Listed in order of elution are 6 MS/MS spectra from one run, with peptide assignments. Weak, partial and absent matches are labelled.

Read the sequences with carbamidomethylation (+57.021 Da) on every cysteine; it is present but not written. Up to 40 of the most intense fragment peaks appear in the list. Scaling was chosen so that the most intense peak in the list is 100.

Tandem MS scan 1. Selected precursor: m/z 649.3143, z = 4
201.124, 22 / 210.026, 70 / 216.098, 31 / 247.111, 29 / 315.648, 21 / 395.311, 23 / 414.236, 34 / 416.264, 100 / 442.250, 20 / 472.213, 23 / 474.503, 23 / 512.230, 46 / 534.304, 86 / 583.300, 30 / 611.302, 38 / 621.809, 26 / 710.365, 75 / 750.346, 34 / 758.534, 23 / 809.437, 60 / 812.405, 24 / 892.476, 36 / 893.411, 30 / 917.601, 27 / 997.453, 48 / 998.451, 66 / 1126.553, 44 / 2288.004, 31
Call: VM[Oxidation]QHVVVTNADGSHTDRAEDLQR
Assignment confidence: 0.90
Intensity explained: 53%
Protein's organism: Leishmania tarentolae
Annotation:
201.124, 22 (internal-VT) / 210.026, 70 (?) / 216.098, 31 (internal-TN) / 247.111, 29 (b2) / 315.648, 21 (?) / 395.311, 23 (?) / 414.236, 34 (internal-VVTN) / 416.264, 100 (y3) / 442.250, 20 (?) / 472.213, 23 (internal-DRAE) / 474.503, 23 (?) / 512.230, 46 (b4) / 534.304, 86 (?) / 583.300, 30 (a5) / 611.302, 38 (b5) / 621.809, 26 (?) / 710.365, 75 (b6) / 750.346, 34 (y13++) / 758.534, 23 (?) / 809.437, 60 (b7) / 812.405, 24 (?) / 892.476, 36 (b8-H2O) / 893.411, 30 (y16++) / 917.601, 27 (?) / 997.453, 48 (?) / 998.451, 66 (?) / 1126.553, 44 (?) / 2288.004, 31 (?)

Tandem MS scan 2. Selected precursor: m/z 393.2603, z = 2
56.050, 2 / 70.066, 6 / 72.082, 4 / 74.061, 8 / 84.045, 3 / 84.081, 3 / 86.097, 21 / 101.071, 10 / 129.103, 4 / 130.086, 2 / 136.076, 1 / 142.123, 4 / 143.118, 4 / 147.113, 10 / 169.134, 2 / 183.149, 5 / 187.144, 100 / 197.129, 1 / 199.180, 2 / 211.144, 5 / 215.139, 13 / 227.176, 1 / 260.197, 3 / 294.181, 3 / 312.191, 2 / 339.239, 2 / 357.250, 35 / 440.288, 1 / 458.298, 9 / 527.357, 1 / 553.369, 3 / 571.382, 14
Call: TIITPLK
Assignment confidence: 0.99
Intensity explained: 89%
Protein's organism: Leishmania tarentolae
Annotation:
56.050, 2 (?) / 70.066, 6 (Imm-P) / 72.082, 4 (?) / 74.061, 8 (a1) / 84.045, 3 (?) / 84.081, 3 (Imm-K-NH3) / 86.097, 21 (Imm-L/I) / 101.071, 10 (?) / 129.103, 4 (y1-H2O) / 130.086, 2 (y1-NH3) / 136.076, 1 (?) / 142.123, 4 (?) / 143.118, 4 (?) / 147.113, 10 (y1) / 169.134, 2 (?) / 183.149, 5 (internal-PL-CO) / 187.144, 100 (a2) / 197.129, 1 (b2-H2O) / 199.180, 2 (internal-II-CO) / 211.144, 5 (internal-PL) / 215.139, 13 (b2) / 227.176, 1 (internal-II) / 260.197, 3 (y2) / 294.181, 3 (internal-ITP-H2O) / 312.191, 2 (internal-ITP) / 339.239, 2 (y3-H2O) / 357.250, 35 (y3) / 440.288, 1 (y4-H2O) / 458.298, 9 (y4) / 527.357, 1 (?) / 553.369, 3 (y5-H2O) / 571.382, 14 (y5)

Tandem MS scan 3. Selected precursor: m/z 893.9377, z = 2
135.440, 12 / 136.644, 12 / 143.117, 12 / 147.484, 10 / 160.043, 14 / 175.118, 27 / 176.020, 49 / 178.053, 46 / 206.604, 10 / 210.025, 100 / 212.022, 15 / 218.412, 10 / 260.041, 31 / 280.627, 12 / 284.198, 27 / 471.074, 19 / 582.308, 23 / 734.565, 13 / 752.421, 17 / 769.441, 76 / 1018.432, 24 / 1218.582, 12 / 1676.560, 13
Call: GLLMEQACDGIPRGNR
Assignment confidence: 0.60
Annotation:
135.440, 12 (?) / 136.644, 12 (?) / 143.117, 12 (a2) / 147.484, 10 (?) / 160.043, 14 (?) / 175.118, 27 (y1) / 176.020, 49 (?) / 178.053, 46 (?) / 206.604, 10 (?) / 210.025, 100 (?) / 212.022, 15 (?) / 218.412, 10 (?) / 260.041, 31 (?) / 280.627, 12 (?) / 284.198, 27 (b3) / 471.074, 19 (?) / 582.308, 23 (y5-NH3) / 734.565, 13 (?) / 752.421, 17 (y7-NH3) / 769.441, 76 (y7) / 1018.432, 24 (b9) / 1218.582, 12 (?) / 1676.560, 13 (?)

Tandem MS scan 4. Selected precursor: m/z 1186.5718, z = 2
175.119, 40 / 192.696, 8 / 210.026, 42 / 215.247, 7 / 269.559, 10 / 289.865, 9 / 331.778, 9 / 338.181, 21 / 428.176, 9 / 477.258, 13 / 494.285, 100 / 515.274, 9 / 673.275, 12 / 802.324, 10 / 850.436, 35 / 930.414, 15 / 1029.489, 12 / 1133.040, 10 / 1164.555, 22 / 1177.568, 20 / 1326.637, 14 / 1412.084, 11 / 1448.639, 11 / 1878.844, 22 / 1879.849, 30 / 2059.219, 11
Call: TSGPQSDEKVYQQAMLDRYR
Assignment confidence: 0.90
Intensity explained: 71%
Protein's organism: Leishmania tarentolae
Annotation:
175.119, 40 (y1) / 192.696, 8 (?) / 210.026, 42 (?) / 215.247, 7 (?) / 269.559, 10 (?) / 289.865, 9 (?) / 331.778, 9 (?) / 338.181, 21 (y2) / 428.176, 9 (internal-PQSD) / 477.258, 13 (y3-NH3) / 494.285, 100 (y3) / 515.274, 9 (?) / 673.275, 12 (b7) / 802.324, 10 (b8) / 850.436, 35 (y13++) / 930.414, 15 (b9) / 1029.489, 12 (b10) / 1133.040, 10 (?) / 1164.555, 22 (?) / 1177.568, 20 (parent-H2O++) / 1326.637, 14 (y10-NH3) / 1412.084, 11 (?) / 1448.639, 11 (b13) / 1878.844, 22 (b17) / 1879.849, 30 (b17 M+1) / 2059.219, 11 (?)

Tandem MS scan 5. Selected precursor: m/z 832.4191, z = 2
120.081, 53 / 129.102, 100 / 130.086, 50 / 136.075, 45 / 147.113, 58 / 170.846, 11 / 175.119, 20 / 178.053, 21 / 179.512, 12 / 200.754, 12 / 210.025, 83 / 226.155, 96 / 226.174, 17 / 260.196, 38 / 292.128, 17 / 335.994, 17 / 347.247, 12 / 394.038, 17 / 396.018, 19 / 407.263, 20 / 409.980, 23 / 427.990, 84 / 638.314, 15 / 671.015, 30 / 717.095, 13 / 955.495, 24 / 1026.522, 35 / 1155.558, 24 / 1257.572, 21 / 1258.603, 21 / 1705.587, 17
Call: [Gln->pyro-Glu]-QTAPKEAEQYQFIK
Assignment confidence: 0.90
Intensity explained: 45%
Protein's organism: Leishmania tarentolae
Annotation:
120.081, 53 (Imm-F) / 129.102, 100 (y1-H2O) / 130.086, 50 (y1-NH3) / 136.075, 45 (Imm-Y) / 147.113, 58 (y1) / 170.846, 11 (?) / 175.119, 20 (?) / 178.053, 21 (?) / 179.512, 12 (?) / 200.754, 12 (?) / 210.025, 83 (?) / 226.155, 96 (?) / 226.174, 17 (?) / 260.196, 38 (y2) / 292.128, 17 (?) / 335.994, 17 (?) / 347.247, 12 (?) / 394.038, 17 (?) / 396.018, 19 (?) / 407.263, 20 (y3) / 409.980, 23 (?) / 427.990, 84 (?) / 638.314, 15 (b6) / 671.015, 30 (?) / 717.095, 13 (?) / 955.495, 24 (?) / 1026.522, 35 (y8) / 1155.558, 24 (y9) / 1257.572, 21 (b11) / 1258.603, 21 (?) / 1705.587, 17 (?)

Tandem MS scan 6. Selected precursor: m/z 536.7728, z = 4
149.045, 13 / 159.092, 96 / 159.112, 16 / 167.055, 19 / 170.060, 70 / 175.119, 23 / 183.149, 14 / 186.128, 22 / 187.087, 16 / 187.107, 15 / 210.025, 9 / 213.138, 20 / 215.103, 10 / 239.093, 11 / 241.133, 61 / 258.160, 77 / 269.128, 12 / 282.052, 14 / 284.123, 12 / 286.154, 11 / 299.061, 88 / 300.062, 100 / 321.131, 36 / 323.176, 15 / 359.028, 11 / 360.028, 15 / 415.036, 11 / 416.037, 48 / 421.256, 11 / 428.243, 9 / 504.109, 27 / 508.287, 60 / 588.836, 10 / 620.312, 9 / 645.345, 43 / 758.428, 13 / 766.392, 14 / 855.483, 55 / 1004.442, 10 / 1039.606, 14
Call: WVDSVEDHHALPLHSVFR
Assignment confidence: 0.99
Intensity explained: 39%
Protein's organism: Leishmania tarentolae
Annotation:
149.045, 13 (?) / 159.092, 96 (Imm-W) / 159.112, 16 (?) / 167.055, 19 (?) / 170.060, 70 (?) / 175.119, 23 (y1) / 183.149, 14 (?) / 186.128, 22 (?) / 187.087, 16 (?) / 187.107, 15 (?) / 210.025, 9 (?) / 213.138, 20 (?) / 215.103, 10 (?) / 239.093, 11 (?) / 241.133, 61 (?) / 258.160, 77 (a2) / 269.128, 12 (?) / 282.052, 14 (?) / 284.123, 12 (?) / 286.154, 11 (b2) / 299.061, 88 (?) / 300.062, 100 (?) / 321.131, 36 (?) / 323.176, 15 (y5++) / 359.028, 11 (?) / 360.028, 15 (?) / 415.036, 11 (?) / 416.037, 48 (?) / 421.256, 11 (y3) / 428.243, 9 (y7++) / 504.109, 27 (?) / 508.287, 60 (y4) / 588.836, 10 (y10++) / 620.312, 9 (y16+++) / 645.345, 43 (y5) / 758.428, 13 (y6) / 766.392, 14 (?) / 855.483, 55 (y7) / 1004.442, 10 (?) / 1039.606, 14 (y9)

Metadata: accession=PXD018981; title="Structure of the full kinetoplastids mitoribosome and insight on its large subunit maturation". The study covers Leishmania tarentolae and Trypanosoma cruzi cruzi. Cryo-EM study of mitoribosomes purified from the kinetoplastid parasites Leishmania tarentolae and Trypanosoma cruzi. Proteomics of the purified mitoribosome samples identifies their protein composition. The two species are analysed separately, without a treatment comparison. Cleaved with trypsin. Instrument: Q Exactive (fragmentation by HCD).